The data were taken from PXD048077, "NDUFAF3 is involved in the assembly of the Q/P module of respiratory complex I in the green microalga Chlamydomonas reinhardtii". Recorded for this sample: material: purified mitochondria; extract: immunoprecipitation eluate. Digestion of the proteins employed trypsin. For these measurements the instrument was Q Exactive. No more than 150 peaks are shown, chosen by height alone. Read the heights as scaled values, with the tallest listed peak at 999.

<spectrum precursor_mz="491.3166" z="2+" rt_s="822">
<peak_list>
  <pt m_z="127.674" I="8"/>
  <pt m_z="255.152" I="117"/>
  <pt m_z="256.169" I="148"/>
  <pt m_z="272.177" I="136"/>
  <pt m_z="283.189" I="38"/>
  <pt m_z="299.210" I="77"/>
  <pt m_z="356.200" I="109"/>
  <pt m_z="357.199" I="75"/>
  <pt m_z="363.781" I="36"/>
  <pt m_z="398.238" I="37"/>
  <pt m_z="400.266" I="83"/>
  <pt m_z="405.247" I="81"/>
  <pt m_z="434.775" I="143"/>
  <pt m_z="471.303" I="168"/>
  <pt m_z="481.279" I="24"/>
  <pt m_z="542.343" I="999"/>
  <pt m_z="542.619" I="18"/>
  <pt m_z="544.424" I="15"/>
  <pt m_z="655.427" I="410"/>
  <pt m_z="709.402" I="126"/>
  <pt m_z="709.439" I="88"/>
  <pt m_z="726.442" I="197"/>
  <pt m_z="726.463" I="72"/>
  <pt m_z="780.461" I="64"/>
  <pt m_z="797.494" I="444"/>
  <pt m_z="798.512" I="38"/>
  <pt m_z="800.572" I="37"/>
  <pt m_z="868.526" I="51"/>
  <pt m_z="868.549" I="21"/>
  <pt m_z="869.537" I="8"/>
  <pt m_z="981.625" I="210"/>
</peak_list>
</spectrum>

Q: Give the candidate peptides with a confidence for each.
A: LAAAIAAKPR (high)

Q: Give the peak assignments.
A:
b3 256.17
y2 272.18
y3 400.27
y9^2 434.78
y4 471.30
y5 542.34
y6 655.43
y7-17 709.44
y7 726.46
y8-17 780.46
y8 797.49
y9 868.53
y9 13C 869.54
parent 981.63

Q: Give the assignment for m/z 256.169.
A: That's b3 at m/z 256.169, in other words the first 3 residues (LAA), charge 1+.

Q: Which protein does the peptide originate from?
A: Uncharacterized protein (CHLRE_10g463150v5, A0A2K3DC00), residues 299 to 308.

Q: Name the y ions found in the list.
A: y2, y3, y4, y5, y6, y7, y8 and y9.